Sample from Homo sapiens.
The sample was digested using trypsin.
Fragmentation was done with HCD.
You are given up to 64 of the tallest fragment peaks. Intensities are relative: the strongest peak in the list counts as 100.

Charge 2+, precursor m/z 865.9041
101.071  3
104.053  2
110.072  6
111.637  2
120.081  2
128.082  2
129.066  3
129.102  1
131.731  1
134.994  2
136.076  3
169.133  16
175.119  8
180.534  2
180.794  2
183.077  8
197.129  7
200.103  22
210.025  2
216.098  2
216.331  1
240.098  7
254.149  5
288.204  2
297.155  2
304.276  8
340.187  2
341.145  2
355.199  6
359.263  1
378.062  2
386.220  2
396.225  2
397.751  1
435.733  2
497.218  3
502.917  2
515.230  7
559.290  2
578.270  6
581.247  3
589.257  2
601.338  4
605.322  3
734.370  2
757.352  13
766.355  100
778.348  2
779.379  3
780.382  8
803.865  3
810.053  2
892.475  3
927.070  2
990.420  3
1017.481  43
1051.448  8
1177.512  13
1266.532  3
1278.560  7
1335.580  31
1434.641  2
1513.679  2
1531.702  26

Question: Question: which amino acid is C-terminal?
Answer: That is arginine (R).

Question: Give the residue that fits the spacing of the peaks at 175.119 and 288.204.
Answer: It works out to 113.085, which fits leucine or isoleucine (L/I) (residue mass 113.084).

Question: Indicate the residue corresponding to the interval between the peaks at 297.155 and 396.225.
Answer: The observed gap, 99.070, agrees with the residue mass of valine (V), 99.068.

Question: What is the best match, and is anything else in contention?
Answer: AQPVGTC(+57.02)PGEEWMIR
Estimated probability: 0.99

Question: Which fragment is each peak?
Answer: imm. Q at 101.071 | imm. M at 104.053 | internal PV-CO at 169.133 | y1+ at 175.119 | b2-NH3+ at 183.077 | internal PV at 197.129 | b2+ at 200.103 | internal PVG at 254.149 | y2+ at 288.204 | b3+ at 297.155 | internal PVGT at 355.199 | b4+ at 396.225 | internal PVGTC(+57.02) at 515.230 | y9++ at 589.257 | y4+ at 605.322 | y5+ at 734.370 | y13-H2O++ at 757.352 | y13++ at 766.355 | y8+ at 1017.481 | y9+ at 1177.512 | y10+ at 1278.560 | y11+ at 1335.580 | y12+ at 1434.641 | y13-H2O+ at 1513.679 | y13+ at 1531.702